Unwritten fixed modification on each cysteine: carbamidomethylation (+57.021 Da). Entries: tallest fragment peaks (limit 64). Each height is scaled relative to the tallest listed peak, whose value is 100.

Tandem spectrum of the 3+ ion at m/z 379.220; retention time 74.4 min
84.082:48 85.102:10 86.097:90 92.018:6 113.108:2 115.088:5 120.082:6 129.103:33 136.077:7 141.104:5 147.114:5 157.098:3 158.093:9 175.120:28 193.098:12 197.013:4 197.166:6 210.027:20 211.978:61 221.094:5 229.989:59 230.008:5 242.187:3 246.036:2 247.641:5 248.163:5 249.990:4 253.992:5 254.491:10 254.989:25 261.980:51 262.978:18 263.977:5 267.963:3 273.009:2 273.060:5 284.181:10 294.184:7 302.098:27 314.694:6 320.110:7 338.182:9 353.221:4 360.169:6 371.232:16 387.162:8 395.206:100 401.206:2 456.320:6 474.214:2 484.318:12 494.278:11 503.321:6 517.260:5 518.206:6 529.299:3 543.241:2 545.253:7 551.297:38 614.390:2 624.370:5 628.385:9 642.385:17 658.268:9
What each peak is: 84.082 -> immonium K-17, 86.097 -> immonium L/I, 136.077 -> immonium Y, 158.093 -> y1-17, 175.120 -> y1, 242.187 -> b2, 247.641 -> y4^2, 284.181 -> b5-18^2, 338.182 -> y2, 353.221 -> b3-18, 371.232 -> b3, 395.206 -> y3, 401.206 -> int EITG, 456.320 -> a4, 484.318 -> b4, 494.278 -> y4, 551.297 -> y5, 614.390 -> a6, 624.370 -> b6-18, 642.385 -> b6
Potential peptides: {"KLEITGVGYR": "secure, 99%"}
Mods: none; Calculated mass: 1134.6397 Da; Matched intensity: 46%; Order taken from the database: K1-L2

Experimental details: The proteins had been digested by trypsin. Spectra from Q Exactive.